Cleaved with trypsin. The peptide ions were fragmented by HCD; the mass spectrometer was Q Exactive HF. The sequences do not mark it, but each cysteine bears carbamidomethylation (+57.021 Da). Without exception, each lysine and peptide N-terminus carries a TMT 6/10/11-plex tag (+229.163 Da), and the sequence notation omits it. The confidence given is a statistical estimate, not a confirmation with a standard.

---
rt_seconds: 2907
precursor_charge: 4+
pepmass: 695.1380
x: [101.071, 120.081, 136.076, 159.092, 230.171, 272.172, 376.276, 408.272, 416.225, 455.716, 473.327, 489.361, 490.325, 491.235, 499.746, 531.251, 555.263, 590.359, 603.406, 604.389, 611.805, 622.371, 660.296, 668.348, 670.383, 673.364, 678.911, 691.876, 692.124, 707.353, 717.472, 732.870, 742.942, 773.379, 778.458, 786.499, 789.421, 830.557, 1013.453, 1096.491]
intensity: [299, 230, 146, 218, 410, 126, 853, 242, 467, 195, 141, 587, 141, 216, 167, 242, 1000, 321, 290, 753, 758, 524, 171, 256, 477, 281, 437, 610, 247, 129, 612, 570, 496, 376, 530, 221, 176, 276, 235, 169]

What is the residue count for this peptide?
21 amino acid residues.

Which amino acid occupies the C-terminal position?
Lysine (K).

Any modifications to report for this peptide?
The answer is no.

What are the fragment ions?
101.07: imm Q, 230.17: intact tag, 376.28: y1, 455.72: b7²⁺, 489.36: y2, 491.24: b8²⁺, 555.26: b9²⁺, 604.39: y3, 611.81: b10²⁺, 668.35: b11²⁺, 717.47: y4, 732.87: b12²⁺, 830.56: y5

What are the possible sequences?
NGGHEADAQILELNQQLLDLK, near certain

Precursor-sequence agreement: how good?
The calculated m/z comes out at 695.1354, for an error of +3.7 ppm.